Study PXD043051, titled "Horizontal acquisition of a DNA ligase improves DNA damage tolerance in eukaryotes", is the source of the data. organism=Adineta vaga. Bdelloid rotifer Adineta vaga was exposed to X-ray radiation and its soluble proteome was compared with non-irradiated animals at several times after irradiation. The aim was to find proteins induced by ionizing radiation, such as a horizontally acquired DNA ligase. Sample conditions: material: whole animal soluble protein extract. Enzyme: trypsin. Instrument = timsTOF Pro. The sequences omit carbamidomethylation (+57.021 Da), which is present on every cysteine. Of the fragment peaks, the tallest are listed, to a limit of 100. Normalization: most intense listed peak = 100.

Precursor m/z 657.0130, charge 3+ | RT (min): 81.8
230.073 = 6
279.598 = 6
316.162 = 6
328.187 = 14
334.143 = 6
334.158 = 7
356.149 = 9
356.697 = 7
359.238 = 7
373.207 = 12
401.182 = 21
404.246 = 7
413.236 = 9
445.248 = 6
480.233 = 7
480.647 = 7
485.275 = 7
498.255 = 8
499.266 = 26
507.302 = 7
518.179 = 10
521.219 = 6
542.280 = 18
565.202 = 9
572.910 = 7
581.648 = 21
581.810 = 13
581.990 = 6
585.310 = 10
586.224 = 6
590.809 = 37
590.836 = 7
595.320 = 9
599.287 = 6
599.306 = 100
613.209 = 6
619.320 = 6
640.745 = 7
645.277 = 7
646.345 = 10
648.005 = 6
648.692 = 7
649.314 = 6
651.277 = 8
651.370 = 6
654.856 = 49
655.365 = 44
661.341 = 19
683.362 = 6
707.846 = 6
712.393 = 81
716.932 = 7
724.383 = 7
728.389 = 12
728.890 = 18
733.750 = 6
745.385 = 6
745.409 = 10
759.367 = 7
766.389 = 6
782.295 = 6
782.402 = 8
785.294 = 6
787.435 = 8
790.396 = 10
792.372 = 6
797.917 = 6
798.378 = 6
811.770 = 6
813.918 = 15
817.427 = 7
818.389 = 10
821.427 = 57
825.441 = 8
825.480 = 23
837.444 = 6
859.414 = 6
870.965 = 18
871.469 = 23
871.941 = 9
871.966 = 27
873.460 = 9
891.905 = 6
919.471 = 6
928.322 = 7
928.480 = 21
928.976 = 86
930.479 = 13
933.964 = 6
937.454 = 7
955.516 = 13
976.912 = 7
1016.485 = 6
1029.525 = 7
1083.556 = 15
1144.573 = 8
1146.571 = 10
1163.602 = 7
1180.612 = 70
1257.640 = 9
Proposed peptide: IDVWFKPEEILTWHR
Posterior probability: 0.99
Also possible: none close
Elemental formula: C95H137N23O23 | Intensity explained: 53% | Cleavages seen: 11 of 14 | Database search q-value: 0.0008 | Observed mass: 1968.017 Da | Peptide ends: one end was not made by the enzyme | Order not fixed by the main ion series: W13-R15
Peaks accounted for:
- 498.255: y3
- 599.306: y4
- 712.393: y5
- 356.697: y5 2+
- 825.480: y6
- 413.236: y6 2+
- 1083.556: y8
- 542.280: y8 2+
- 1180.612: y9
- 590.809: y9 2+
- 654.856: y10 2+
- 728.389: y11 2+
- 821.427: y12 2+
- 870.965: y13 2+
- 928.480: y14 2+
- 619.320: y14 3+
- 328.187: b3
- 661.341: b5
- 1144.573: b9
- 1257.640: b10
- 581.810: y9-H2O 2+
- 646.345: y10-NH3 2+
- 919.471: y14-H2O 2+
- 499.266: b8-H2O 2+
- 334.158: internal WF
- 401.182: internal DVW
- 683.362: internal PEEILT
- 728.890: y11 2+ isotope
- 871.469: y13 2+ isotope
- 871.966: y13 2+ 2nd isotope